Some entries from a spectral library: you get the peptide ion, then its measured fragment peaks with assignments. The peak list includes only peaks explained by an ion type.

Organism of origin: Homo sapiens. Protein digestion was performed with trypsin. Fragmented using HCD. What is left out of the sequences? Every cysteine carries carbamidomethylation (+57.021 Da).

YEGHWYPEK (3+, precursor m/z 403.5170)
110.072,10[immonium H] 129.102,14[y1-H2O] 130.086,13[y1-NH3] 136.076,100[immonium Y] 147.113,16[y1] 159.092,9[immonium W] 167.093,5[int GH-CO] 195.088,13[int GH] 199.108,5[int PE-CO] 227.103,9[int PE]
258.145,7[y2-H2O] 265.118,12[a2] 276.156,5[y2] 306.120,11[int EGH-H2O] 324.129,10[int EGH] 373.208,40[y3] 381.168,6[int GHW] 430.209,11[y6 2+] 458.719,10[y7 2+] 487.198,5[b4]
510.211,5[int EGHW] 514.235,15[y8-H2O 2+] 523.241,7[y8 2+] 536.271,13[y4] 544.228,4[int GHWY] 645.276,5[a5] 655.262,9[b5-H2O] 673.272,10[b5] 722.350,12[y5]
Confidence: confident, 99%